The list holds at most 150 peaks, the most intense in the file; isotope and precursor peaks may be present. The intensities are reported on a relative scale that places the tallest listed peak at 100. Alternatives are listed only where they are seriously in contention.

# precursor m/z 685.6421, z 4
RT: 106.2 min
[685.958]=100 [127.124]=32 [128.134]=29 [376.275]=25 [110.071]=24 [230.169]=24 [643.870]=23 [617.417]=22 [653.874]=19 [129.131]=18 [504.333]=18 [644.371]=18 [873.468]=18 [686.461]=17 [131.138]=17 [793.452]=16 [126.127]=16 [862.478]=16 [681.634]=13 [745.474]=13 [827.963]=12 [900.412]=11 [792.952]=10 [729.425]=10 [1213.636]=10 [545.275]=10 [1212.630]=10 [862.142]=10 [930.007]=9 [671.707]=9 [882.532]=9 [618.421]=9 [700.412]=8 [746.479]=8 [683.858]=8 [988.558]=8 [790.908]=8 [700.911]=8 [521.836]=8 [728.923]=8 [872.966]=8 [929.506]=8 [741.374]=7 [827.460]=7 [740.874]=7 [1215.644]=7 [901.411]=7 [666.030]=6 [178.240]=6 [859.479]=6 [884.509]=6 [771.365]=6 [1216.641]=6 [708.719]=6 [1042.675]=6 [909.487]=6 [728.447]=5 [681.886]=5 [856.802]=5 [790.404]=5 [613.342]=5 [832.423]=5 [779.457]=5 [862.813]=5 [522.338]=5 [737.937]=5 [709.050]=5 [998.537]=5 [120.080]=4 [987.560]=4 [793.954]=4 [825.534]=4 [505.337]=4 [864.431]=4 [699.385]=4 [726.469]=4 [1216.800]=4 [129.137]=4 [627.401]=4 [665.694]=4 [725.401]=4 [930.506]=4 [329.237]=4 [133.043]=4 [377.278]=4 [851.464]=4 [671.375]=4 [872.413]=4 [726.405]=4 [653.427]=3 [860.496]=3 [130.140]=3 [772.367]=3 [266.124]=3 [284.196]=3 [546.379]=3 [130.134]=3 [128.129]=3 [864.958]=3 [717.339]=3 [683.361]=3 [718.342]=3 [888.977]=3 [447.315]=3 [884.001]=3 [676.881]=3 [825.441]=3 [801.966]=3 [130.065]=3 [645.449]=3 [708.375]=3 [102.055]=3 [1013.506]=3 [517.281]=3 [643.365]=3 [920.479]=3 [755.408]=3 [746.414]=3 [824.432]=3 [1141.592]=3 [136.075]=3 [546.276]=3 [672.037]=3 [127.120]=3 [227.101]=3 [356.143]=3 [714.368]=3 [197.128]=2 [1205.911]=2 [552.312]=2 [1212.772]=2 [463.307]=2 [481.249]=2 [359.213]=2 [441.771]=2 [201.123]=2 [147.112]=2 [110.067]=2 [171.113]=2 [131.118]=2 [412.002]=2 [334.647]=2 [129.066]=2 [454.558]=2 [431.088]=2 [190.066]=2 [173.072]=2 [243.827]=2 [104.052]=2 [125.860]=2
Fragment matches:
* 102.055 = imm. E
* 110.071 = imm. H
* 126.127 = reporter
* 127.120 = reporter
* 127.124 = reporter
* 128.129 = reporter
* 128.134 = reporter
* 129.131 = reporter
* 129.137 = reporter
* 130.134 = reporter
* 130.140 = reporter
* 131.138 = reporter
* 133.043 = imm. C(cam)
* 230.169 = whole tag
* 376.275 = y(1)
* 377.278 = y(1) 13C
* 441.771 = y(5)^2
* 504.333 = y(2)
* 505.337 = y(2) 13C
* 521.836 = b(5)^2
* 522.338 = b(5)^2 13C
* 617.417 = y(3)
* 618.421 = y(3) 13C
* 643.870 = b(7)^2
* 644.371 = b(7)^2 13C
* 665.694 = b(13)^3
* 666.030 = b(13)^3 13C
* 700.412 = b(8)^2
* 700.911 = b(8)^2 13C
* 708.375 = b(14)^3
* 728.447 = y(4)-NH3
* 728.923 = b(9)^2
* 729.425 = b(9)^2 13C
* 745.474 = y(4)
* 746.479 = y(4) 13C
* 792.952 = b(10)^2
* 793.452 = b(10)^2 13C
* 793.954 = b(10)^2 13C2
* 872.966 = b(11)^2
* 882.532 = y(5)
* 929.506 = b(12)^2
* 930.007 = b(12)^2 13C
* 930.506 = b(12)^2 13C2
Best match: (tmt)-IK(tmt)LNDEDLGQC(cam)LHQIQK(tmt)
Match confidence: 0.99
Also possible: none found
Modified residues: a TMT 6/10/11-plex tag on the N-terminus, a TMT 6/10/11-plex tag on K2, carbamidomethylation on C11 and a TMT 6/10/11-plex tag on K17 | Error: +1.3 ppm | Bond coverage: 11 of 16 | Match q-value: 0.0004 | Precursor neutral mass: 2738.539 Da | Order not fixed by the main ion series: I1-D5, E6-D7

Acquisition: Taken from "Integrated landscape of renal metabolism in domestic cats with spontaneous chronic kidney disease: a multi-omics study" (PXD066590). organism=Felis catus. Sample conditions: material: kidney cortex. For digestion, trypsin was used. Acquired on Orbitrap Fusion Lumos.